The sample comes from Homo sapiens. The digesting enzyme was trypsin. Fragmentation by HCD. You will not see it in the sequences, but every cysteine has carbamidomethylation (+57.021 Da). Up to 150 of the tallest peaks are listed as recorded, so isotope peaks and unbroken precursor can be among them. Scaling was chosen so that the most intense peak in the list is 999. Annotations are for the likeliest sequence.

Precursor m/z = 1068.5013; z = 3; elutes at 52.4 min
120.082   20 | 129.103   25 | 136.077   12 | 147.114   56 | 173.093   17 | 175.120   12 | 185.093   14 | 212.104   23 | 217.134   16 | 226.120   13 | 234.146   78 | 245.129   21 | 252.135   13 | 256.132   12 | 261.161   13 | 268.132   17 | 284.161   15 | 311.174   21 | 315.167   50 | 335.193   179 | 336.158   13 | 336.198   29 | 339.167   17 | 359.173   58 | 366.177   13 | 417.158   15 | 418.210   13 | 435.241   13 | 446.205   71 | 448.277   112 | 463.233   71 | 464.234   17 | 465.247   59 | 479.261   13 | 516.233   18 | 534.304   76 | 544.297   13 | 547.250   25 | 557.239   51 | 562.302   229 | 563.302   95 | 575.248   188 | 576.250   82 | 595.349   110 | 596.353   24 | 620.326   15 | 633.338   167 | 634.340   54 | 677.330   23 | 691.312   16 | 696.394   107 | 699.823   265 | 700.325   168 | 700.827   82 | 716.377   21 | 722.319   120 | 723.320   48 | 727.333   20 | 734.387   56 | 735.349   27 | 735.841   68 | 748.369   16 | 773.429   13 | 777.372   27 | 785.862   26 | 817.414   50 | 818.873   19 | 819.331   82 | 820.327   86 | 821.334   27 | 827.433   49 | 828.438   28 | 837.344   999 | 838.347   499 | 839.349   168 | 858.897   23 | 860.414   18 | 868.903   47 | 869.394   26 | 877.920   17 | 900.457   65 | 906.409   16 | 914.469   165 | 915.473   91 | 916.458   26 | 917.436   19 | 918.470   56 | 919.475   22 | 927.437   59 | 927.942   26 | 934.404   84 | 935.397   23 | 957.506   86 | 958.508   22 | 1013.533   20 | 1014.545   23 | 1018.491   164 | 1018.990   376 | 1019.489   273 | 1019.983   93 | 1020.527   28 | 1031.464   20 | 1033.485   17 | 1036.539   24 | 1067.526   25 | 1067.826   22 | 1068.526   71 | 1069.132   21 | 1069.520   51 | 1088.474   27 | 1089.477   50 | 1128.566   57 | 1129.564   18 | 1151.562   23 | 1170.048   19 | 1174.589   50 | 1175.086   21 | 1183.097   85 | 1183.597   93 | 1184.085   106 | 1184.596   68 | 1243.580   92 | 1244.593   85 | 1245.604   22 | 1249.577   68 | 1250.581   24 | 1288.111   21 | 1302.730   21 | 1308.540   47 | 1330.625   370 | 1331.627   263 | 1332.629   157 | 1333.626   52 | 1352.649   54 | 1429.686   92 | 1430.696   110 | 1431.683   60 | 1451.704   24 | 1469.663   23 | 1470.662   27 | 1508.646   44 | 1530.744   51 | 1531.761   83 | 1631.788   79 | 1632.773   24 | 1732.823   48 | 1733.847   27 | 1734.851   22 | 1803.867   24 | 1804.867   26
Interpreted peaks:
- 147.114: y1
- 234.146: y2
- 335.193: y3
- 448.277: y4
- 595.349: y5
- 696.394: y6
- 827.433: y7
- 914.469: y8
- 1013.533: y9
- 1128.566: y10
- 1243.580: y11
- 1330.625: y12
- 1429.686: y13
- 1530.744: y14
- 1631.788: y15
- 1732.823: y16
- 1803.867: y17
- 1183.097: y23++
- 129.103: y1-H2O
- 1174.589: y23-NH3++
- 1470.662: y28-NH3++
- 252.135: PPG internal
- 311.174: PNV internal
- 366.177: PGPN internal
- 463.233: PPGPN internal
- 465.247: PGPNV internal
- 562.302: PPGPNV internal
- 120.082: imm F
- 336.198: y3 isotope
- 464.234: PPGPN internal isotope
- 563.302: PPGPNV internal isotope
- 596.353: y5 isotope
- 828.438: y7 isotope
- 915.473: y8 isotope
- 1014.545: y9 isotope
- 1129.564: y10 isotope
- 1175.086: y23-NH3++ isotope
- 1183.597: y23++ isotope
- 1244.593: y11 isotope
- 1245.604: y11 2nd isotope
- 1331.627: y12 isotope
- 1332.629: y12 2nd isotope
- 1333.626: y12 3rd isotope
- 1430.696: y13 isotope
- 1804.867: y17 isotope
First choice: [Acetyl]-FGNSEFDPPGPNVATTTVSDDVSMTFITSK
Reliability: very high, 99%
Molecular formula: C140H211N33O51S
Theoretical neutral mass: 3202.4652 Da
Mass error: +5.3 ppm
Matched intensity: 34%
Cleavages seen: 18 of 29
Protein match: Eukaryotic translation initiation factor 3 subunit G (EIF3G, O75821)
Residues: 105-134
Order taken from the database: F1-D7, P8-V13